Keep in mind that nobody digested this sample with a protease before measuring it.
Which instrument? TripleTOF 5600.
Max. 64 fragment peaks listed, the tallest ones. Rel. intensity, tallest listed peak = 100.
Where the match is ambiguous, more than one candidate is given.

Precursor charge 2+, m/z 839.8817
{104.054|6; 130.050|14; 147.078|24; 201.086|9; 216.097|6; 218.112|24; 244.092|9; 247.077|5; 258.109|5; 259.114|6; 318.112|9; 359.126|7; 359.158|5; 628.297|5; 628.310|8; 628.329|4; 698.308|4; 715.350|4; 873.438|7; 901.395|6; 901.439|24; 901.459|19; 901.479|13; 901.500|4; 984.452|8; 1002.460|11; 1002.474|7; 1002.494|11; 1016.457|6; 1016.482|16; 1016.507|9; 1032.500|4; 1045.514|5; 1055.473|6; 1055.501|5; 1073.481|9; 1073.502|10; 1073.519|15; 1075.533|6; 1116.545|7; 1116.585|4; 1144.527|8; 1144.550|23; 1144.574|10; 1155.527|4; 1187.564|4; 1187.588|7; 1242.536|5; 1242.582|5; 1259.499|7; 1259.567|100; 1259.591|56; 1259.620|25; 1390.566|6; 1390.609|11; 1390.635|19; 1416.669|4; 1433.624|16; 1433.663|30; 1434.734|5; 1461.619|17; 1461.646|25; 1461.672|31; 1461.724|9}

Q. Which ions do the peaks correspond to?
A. y(1) +Q 147.08 | y(2) +A 218.11 | b(2) +NE 244.09 | b(3) +D 359.13 | b(5) +LR 628.31 | b(6) +S 715.35 | b(7) +W 901.40 | b(8) +T 1002.46 | b(9) +A 1073.50 | b(10) +A 1144.53 | b(11) +D 1259.57 | b(12) +M 1390.61 | b(13) +A 1461.65 | y(1)-NH3 130.05 | y(2)-NH3 201.09 | b(6)-NH3 698.31 | b(8)-H2O 984.45 | b(9)-H2O 1055.50 | b(11)-NH3 1242.54 | a(2) 216.10 | a(9) 1045.51 | a(10) 1116.55 | a(13) 1433.66 | internal AAD 258.11 | internal ADM 318.11 | internal TAAD 359.16 | imm(M) 104.05

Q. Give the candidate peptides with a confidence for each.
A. NEDLRSWTAADMAAQ
Confidence: very strong, 99%

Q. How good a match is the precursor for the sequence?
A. Referenced to the computed m/z of 839.8781, the error is +4.3 ppm.

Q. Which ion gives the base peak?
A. The ion observed at m/z 1259.567 is b(11). It represents the first 11 residues (NEDLRSWTAAD), charge 1+.

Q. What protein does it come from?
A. HLA class I histocompatibility antigen, A alpha chain (HLA-A, P04439), residues 151 to 165; the same sequence is also encoded elsewhere (other genes: 1).

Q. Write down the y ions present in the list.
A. y1 and y2.